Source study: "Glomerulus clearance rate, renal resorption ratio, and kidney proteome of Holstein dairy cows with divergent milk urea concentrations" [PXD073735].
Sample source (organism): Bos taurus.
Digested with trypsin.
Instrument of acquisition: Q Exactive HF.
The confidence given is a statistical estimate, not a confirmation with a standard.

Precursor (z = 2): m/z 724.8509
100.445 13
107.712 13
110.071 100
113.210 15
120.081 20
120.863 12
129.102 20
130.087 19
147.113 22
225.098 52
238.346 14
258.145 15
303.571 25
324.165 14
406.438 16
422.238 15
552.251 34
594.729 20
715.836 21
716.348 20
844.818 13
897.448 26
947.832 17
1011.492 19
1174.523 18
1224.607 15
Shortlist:
- HSVNNPYSQFQK	confident, 99%
Molecular formula: C64H93N19O20; Calculated mass: 1447.6844 Da; Share of listed intensity explained: 73%; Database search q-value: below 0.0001; Protein: Sterol carrier protein 2 (SCP2, P07857); Protein positions: 190-201; Taxon: Bos taurus; Precursor neutral mass: 1447.687 Da
Annotation: 147.113 is y1, 422.238 is y3, 897.448 is y7, 1011.492 is y8, 1224.607 is y10, 225.098 is b2, 324.165 is b3, 552.251 is b5, 1174.523 is b10, 129.102 is y1-H2O, 130.087 is y1-NH3, 258.145 is y2-NH3, 715.836 is p-H2O^2+, 716.348 is p-NH3^2+, 110.071 is imm(H), 120.081 is imm(F)